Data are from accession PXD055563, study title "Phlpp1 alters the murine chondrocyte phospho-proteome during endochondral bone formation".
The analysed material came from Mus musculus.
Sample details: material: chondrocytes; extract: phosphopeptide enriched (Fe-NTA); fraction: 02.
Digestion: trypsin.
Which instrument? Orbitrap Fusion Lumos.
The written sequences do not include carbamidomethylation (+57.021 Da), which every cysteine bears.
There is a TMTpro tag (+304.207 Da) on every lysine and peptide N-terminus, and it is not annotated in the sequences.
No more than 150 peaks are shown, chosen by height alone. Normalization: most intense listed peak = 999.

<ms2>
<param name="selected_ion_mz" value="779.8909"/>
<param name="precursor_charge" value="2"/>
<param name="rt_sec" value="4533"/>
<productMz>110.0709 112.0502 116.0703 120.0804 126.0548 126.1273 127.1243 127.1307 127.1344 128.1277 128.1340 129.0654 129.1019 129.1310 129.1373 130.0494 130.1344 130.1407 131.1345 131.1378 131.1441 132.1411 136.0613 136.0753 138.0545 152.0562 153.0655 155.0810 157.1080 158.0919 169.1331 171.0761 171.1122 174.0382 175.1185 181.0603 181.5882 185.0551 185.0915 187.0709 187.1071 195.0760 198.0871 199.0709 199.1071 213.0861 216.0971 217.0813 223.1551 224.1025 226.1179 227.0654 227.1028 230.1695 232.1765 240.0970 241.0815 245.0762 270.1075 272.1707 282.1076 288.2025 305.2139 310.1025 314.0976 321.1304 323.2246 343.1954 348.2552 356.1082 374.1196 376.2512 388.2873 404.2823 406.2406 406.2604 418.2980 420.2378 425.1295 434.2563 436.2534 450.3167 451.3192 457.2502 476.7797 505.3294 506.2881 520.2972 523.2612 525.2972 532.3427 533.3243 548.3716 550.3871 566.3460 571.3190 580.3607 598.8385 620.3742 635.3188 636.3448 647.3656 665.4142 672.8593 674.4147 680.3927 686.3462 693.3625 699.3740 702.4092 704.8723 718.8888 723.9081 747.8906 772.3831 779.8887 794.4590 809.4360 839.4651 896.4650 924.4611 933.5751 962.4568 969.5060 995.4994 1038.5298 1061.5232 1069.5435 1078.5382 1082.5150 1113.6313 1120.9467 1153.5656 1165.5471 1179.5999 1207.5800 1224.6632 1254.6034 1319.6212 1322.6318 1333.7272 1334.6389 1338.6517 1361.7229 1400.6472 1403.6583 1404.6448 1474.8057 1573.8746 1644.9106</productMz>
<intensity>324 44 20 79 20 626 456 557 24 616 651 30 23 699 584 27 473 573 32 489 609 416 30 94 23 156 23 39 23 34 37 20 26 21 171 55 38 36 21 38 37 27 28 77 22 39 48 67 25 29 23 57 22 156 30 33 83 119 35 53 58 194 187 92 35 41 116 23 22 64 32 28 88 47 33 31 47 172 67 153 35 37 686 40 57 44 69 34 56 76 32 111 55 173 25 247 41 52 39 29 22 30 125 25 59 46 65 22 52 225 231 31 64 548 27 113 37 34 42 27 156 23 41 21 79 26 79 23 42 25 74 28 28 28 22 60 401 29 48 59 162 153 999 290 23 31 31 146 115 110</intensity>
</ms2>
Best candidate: EVFEDAM[Oxidation]EIR [strong]
Modifications: oxidation on M7; Elemental formula: C61[13C]7H108N14[15N]2O23S; Precursor mass error: +0.2 ppm; Intensity explained: 52%; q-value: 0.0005; Species: Mus musculus; Observed mass: 1557.767 Da; Order not fixed by the main ion series: M7-E8
Annotation:
ion	m/z
y1+	175.1185
y2+	288.2025
y5+	635.3188
b1+	434.2563
b2+	533.3243
b3+	680.3927
b4+	809.4360
b5+	924.4611
b6+	995.4994
y1-H2O+	157.1080
y1-NH3+	158.0919
y5-CH4SO+	571.3190
y6-CH4SO+	686.3462
y8-CH4SO+	962.4568
y9-CH4SO+	1061.5232
b7-CH4SO+	1078.5382
b8-CH4SO+	1207.5800
a1+	406.2604
a2+	505.3294
a5+	896.4650
prec-CH4SO++	747.8906
prec++	779.8887
imm. F	120.0804
cleaved tag	305.2139
tag reporter	126.1273
tag reporter	127.1243
tag reporter	127.1307
tag reporter	127.1344
tag reporter	128.1277
tag reporter	128.1340
tag reporter	129.1310
tag reporter	129.1373
tag reporter	130.1344
tag reporter	130.1407
tag reporter	131.1345
tag reporter	131.1378
tag reporter	131.1441
tag reporter	132.1411